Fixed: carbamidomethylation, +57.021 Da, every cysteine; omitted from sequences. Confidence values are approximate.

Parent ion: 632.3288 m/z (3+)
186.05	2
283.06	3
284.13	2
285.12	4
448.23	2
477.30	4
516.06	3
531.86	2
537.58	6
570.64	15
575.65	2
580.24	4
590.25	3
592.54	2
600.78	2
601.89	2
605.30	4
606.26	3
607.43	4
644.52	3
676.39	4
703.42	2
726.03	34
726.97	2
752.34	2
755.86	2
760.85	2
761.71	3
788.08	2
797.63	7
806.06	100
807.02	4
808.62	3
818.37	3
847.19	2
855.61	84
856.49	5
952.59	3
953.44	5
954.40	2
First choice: GQVCYQELVDLISSKR
Probability: 99%
Modifications: only the fixed ones; Elemental formula: C81H135N23O27S; Mass error: +1.4 ppm; Share of listed intensity explained: 72%; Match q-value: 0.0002; Measured neutral mass: 1893.965 Da
Labelled peaks: 186.05: b2 | 477.30: y4 | 516.06: y9++ | 570.64: y14+++ | 703.42: y6 | 726.03: y12++ | 806.06: y13++ | 818.37: y7 | 855.61: y14++

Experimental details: Organisms in this study: Mus musculus and Rattus norvegicus. Sample conditions: material: brain membrane fraction; treatment: affinity purification with anti-GBRA1; method: Orbitrap Elite, CID top10. Digested with trypsin. Fragment tolerance: 0.5 m/z.